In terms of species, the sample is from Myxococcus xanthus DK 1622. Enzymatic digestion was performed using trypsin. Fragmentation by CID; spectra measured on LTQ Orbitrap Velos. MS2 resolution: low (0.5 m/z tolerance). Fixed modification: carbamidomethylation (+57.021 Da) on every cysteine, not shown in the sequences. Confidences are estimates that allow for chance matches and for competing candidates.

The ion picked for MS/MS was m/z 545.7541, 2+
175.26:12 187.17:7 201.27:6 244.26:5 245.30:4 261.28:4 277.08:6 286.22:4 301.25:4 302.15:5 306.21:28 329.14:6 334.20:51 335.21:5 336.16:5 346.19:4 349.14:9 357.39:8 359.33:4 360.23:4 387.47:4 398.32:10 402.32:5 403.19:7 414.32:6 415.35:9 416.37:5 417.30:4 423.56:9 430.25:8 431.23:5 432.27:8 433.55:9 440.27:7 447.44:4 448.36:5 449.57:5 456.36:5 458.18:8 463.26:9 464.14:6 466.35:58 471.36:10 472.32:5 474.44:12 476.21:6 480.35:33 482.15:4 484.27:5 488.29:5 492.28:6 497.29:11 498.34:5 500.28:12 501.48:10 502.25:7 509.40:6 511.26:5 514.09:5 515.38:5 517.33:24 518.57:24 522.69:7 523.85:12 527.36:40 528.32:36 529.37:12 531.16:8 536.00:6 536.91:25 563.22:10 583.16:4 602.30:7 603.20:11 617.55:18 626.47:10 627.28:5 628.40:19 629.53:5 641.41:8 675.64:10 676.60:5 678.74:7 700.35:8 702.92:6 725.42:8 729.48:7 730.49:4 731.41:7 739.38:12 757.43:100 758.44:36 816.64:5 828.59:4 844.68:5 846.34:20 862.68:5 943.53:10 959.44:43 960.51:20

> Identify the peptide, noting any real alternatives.
FWEMHDLL
Posterior probability: 0.99
Other candidates: -

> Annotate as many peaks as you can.
- y3, 360.23
- y4, 497.29
- y5, 628.40
- y6, 757.43
- y7, 943.53
- b2, 334.20
- b3, 463.26
- b5, 731.41
- b6, 846.34
- b7, 959.44
- b7^2, 480.35
- y6-18, 739.38
- a2, 306.21
- precursor-18^2, 536.91
- y5 iso1, 629.53
- y6 iso1, 758.44
- b7 iso1, 960.51

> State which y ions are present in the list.
y3, y4, y5, y6 and y7.

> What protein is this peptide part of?
Lipoprotein (MXAN_4966, Q1D2K1), residues 268 to 275.

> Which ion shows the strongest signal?
m/z 757.43 is assigned as y6, that is, the last 6 residues (EMHDLL), charge 1+.

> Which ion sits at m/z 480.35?
The peak at m/z 480.35 belongs to b7^2, i.e. the first 7 residues (FWEMHDL), charge 2+.